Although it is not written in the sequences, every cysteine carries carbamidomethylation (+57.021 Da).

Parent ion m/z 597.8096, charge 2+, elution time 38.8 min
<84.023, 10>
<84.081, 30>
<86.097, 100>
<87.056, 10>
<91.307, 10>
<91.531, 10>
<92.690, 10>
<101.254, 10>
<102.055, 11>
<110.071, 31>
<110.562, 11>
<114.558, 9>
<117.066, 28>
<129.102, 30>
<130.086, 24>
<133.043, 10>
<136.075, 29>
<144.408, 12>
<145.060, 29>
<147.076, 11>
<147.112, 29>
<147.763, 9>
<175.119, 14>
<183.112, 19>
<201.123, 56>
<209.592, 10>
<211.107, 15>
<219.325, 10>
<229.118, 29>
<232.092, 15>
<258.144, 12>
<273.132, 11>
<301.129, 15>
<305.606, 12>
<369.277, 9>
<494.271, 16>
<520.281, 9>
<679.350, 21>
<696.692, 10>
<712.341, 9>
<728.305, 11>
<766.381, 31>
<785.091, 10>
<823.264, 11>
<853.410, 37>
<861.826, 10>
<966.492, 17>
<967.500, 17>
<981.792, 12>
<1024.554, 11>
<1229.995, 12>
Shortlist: {"EVLSSGQGYVR": 0.99}
PTMs: none
Chemical formula: C51H83N15O18
Calculated mass: 1193.6041 Da
Intensity explained: 50%
Bond coverage: 6 of 10
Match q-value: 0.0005
Organism: Sparus aurata
Measured neutral mass: 1193.605 Da
What each peak is: imm L/I (86.097), a1+ (102.055), internal SG-CO (117.066), imm Y (136.075), internal SG (145.060), y1+ (175.119), a2+ (201.123), b2-H2O+ (211.107), b2+ (229.118), internal SSG (232.092), y4+ (494.271), y6+ (679.350), y7+ (766.381), y8+ (853.410), y9+ (966.492), y9+ isotope (967.500)

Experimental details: Sample origin: Sparus aurata. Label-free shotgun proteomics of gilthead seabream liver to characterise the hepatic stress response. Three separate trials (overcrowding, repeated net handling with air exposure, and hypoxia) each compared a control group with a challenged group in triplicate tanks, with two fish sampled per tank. Recorded for this sample: material: liver; trial: net handling; time: 45 days. Peptides were generated by digestion with trypsin. Analysis was carried out on Q Exactive.